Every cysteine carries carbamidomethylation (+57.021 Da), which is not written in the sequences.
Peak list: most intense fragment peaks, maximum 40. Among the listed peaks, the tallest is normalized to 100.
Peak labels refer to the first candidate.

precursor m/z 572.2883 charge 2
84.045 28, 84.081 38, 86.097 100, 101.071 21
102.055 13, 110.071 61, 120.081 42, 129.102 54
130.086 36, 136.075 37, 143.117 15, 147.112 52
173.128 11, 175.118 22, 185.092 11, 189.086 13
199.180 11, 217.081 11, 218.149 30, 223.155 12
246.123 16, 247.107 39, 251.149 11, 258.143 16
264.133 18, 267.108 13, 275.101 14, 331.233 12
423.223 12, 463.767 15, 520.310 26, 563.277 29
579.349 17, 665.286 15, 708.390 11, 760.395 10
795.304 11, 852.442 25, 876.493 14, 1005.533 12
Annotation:
147.112  y1 +K
218.149  y2 +A
331.233  y3 +L
579.349  y5 +TF
708.390  y6 +E
852.442  y8 +GS
129.102  y1-H2O
130.086  y1-NH3
275.101  b2-NH3
101.071  a1
264.133  a2
563.277  prec-H2O++
189.086  internal-SE-CO
217.081  internal-SE
84.045  Imm-E-H2O
84.081  Imm-K-NH3
86.097  Imm-L/I
102.055  Imm-E
120.081  Imm-F
136.075  Imm-Y
Suggested sequence: QYGSETFLAK
Probability correct: 99%
Not ruled out: -
Mods: none
Chemical formula: C52H78N12O17
Calculated monoisotopic mass: 1142.5608 Da
Share of listed intensity explained: 63%
Bonds covered: 6 of 9
Precursor neutral mass: 1142.562 Da

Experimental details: Organism(s): Mus musculus. Conditions of this sample: genotype: wild type. Enzyme: trypsin. The instrument in this experiment was Q Exactive Plus; ions were fragmented by HCD.